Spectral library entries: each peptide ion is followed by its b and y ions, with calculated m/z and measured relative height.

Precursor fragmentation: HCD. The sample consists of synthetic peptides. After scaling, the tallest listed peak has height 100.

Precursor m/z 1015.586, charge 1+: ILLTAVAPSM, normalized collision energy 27
MZ=789.417|INT=2 [y8]
MZ=779.503|INT=4 [b8]
MZ=682.450|INT=93 [b7]
MZ=676.333|INT=7 [y7]
MZ=611.413|INT=98 [b6]
MZ=575.286|INT=9 [y6]
MZ=512.344|INT=82 [b5]
MZ=504.249|INT=7 [y5]
MZ=441.307|INT=18 [b4]
MZ=405.180|INT=87 [y4]
MZ=340.259|INT=13 [b3]
MZ=334.143|INT=100 [y3]
MZ=237.090|INT=9 [y2]
MZ=227.175|INT=22 [b2]

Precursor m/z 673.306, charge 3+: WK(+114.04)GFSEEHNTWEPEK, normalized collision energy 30
MZ=1385.597|INT=5 [y11]
MZ=1040.480|INT=13 [y8]
MZ=978.432|INT=8 [b7]
MZ=916.416|INT=15 [y14^2]
MZ=903.421|INT=22 [y7]
MZ=849.389|INT=5 [b6]
MZ=823.355|INT=11 [b12^2]
MZ=795.347|INT=91 [y13^2]
MZ=789.378|INT=19 [y6]
MZ=766.836|INT=8 [y12^2]
MZ=758.834|INT=5 [b11^2]
MZ=693.302|INT=14 [y11^2]
MZ=688.330|INT=8 [y5]
MZ=665.794|INT=6 [b10^2]
MZ=615.270|INT=8 [b9^2]
MZ=585.265|INT=7 [y9^2]
MZ=558.249|INT=6 [b8^2]
MZ=520.743|INT=11 [y8^2]
MZ=502.251|INT=10 [y4]
MZ=486.246|INT=4 [b3]
MZ=429.224|INT=20 [b2]
MZ=373.208|INT=100 [y3]
MZ=276.155|INT=7 [y2]
MZ=187.108|INT=6 [y3^2]
MZ=147.113|INT=41 [y1]

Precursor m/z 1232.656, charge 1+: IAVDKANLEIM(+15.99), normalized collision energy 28
MZ=1067.609|INT=100 [b10]
MZ=954.525|INT=88 [b9]
MZ=834.439|INT=20 [y7]
MZ=825.483|INT=90 [b8]
MZ=712.399|INT=53 [b7]
MZ=598.356|INT=59 [b6]
MZ=527.319|INT=18 [b5]
MZ=399.224|INT=14 [b4]
MZ=279.137|INT=10 [y2]

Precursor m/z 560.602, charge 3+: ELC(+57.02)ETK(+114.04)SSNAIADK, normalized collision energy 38
MZ=1148.591|INT=8 [y10]
MZ=1047.543|INT=8 [y9]
MZ=805.405|INT=65 [y8]
MZ=718.373|INT=34 [y7]
MZ=633.255|INT=4 [b5]
MZ=631.341|INT=25 [y6]
MZ=574.799|INT=5 [y10^2]
MZ=524.275|INT=6 [y9^2]
MZ=517.298|INT=33 [y5]
MZ=446.261|INT=42 [y4]
MZ=403.165|INT=8 [b3]
MZ=333.177|INT=100 [y3]
MZ=262.140|INT=58 [y2]
MZ=243.134|INT=15 [b2]
MZ=147.113|INT=48 [y1]

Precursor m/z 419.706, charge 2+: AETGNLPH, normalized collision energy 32
MZ=638.326|INT=19 [y6]
MZ=537.278|INT=14 [y5]
MZ=480.257|INT=4 [y4]
MZ=366.214|INT=7 [y3]
MZ=319.666|INT=2 [y6^2]
MZ=302.135|INT=1 [b3]
MZ=253.130|INT=100 [y2]
MZ=201.087|INT=30 [b2]
MZ=156.077|INT=27 [y1]